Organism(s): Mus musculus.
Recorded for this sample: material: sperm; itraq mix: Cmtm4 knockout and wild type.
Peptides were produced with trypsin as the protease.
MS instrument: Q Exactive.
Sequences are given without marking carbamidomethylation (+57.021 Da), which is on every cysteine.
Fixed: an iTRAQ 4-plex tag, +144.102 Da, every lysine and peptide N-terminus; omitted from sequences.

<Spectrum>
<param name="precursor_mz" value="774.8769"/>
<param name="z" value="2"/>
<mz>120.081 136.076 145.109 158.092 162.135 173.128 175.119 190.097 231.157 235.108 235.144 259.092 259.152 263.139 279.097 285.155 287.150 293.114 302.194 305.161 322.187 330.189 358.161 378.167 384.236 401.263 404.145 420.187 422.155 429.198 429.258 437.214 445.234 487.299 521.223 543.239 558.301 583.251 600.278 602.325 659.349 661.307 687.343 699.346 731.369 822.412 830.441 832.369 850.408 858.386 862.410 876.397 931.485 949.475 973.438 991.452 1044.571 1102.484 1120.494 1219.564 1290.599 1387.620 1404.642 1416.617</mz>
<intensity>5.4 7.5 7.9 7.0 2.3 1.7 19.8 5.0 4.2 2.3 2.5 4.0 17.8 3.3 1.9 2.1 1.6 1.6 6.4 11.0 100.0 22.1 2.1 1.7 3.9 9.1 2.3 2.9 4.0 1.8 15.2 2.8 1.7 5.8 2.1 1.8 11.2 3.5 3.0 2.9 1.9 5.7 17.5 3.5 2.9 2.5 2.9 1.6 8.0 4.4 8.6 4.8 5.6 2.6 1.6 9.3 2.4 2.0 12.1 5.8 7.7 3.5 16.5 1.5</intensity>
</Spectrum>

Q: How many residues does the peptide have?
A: Residues: 11.

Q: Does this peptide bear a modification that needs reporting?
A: Negative.

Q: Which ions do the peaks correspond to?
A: 120.081 is imm(F) | 136.076 is imm(Y) | 145.109 is intact tag | 158.092 is y1-17 | 175.119 is y1 | 231.157 is a1 | 235.144 is int YV-28 | 259.092 is int EE | 259.152 is b1 | 263.139 is int YV | 279.097 is int YD | 293.114 is int EY | 302.194 is a2 | 305.161 is y2-17 | 322.187 is y2 | 330.189 is b2 | 358.161 is int VEE | 378.167 is int VYD | 401.263 is a3 | 404.145 is int EEY-18 | 420.187 is y3-17 | 422.155 is int EEY | 429.198 is int AVEE | 429.258 is b3 | 437.214 is y3 | 521.223 is int VEEY | 558.301 is b4 | 583.251 is y4-17 | 600.278 is y4 | 659.349 is a5 | 687.343 is b5 | 699.346 is y5 | 822.412 is a6 | 850.408 is b6 | 862.410 is y6 | 949.475 is b7 | 973.438 is y7-18 | 991.452 is y7 | 1102.484 is y8-18 | 1120.494 is y8 | 1219.564 is y9 | 1290.599 is y10

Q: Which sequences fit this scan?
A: NAVEEYVYDFR, probability 0.99

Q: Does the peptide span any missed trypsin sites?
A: No.

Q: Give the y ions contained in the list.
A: y1, y2, y3, y4, y5, y6, y7, y8, y9 and y10.

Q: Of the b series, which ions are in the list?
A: b1, b2, b3, b4, b5, b6 and b7.